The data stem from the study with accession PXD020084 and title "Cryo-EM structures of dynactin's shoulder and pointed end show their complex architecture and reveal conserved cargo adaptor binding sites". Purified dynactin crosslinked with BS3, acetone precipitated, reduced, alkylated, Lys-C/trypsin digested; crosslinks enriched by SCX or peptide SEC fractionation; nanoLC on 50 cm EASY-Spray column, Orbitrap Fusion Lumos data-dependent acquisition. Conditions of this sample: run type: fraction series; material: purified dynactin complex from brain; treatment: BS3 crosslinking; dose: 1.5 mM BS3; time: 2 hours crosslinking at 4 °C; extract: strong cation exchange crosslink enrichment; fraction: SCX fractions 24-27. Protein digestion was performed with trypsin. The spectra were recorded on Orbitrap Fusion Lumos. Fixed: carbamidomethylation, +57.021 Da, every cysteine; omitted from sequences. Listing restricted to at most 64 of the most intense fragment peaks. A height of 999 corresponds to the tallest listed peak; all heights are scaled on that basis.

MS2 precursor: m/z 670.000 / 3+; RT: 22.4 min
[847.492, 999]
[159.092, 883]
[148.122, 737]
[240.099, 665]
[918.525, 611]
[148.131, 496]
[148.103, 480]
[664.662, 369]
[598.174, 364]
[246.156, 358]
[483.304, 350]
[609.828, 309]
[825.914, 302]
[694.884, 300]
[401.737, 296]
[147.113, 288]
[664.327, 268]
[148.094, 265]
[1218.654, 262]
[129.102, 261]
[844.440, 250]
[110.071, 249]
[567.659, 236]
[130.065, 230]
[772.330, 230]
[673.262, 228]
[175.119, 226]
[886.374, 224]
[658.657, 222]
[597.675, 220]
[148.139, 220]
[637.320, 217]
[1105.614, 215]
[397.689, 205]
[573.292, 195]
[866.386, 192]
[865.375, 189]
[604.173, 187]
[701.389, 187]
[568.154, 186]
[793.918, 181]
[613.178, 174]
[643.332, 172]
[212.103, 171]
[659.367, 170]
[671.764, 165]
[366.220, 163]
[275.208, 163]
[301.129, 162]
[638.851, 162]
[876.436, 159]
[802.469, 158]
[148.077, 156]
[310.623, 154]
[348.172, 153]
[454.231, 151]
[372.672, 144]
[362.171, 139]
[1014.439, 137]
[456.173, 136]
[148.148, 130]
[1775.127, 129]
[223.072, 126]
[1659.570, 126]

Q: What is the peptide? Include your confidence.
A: QQTDM[Oxidation]AVNWAGGLHHAKK (confidence 0.99)

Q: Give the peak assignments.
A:
  110.071 imm H
  129.102 y1-H2O
  147.113 y1
  159.092 imm W
  240.099 b2-NH3
  275.208 y2
  301.129 NW internal
  456.173 b4-NH3
  483.304 y4
  609.828 y11^2
  659.367 y12^2
  664.327 precursor-NH3^3
  664.662 precursor-NH3^3 isotope
  673.262 b6-H2O
  694.884 y13^2
  772.330 b7-H2O
  793.918 y15-CH4SO^2
  825.914 y15^2
  844.440 y16-CH4SO^2
  847.492 y8
  876.436 y16^2
  886.374 b8-H2O
  918.525 y9
  1218.654 y11

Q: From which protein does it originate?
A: Histone deacetylase 2 (HDAC2, Q92769), residues 128 to 145.

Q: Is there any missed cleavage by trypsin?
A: n = 1; after K17.

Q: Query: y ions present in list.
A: y1, y2, y4, y8, y9, y11, y12, y13, y15 and y16.

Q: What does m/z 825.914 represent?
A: The peak at m/z 825.914 is the ion y15^2, which here means the last 15 residues (DMAVNWAGGLHHAKK), charge 2+.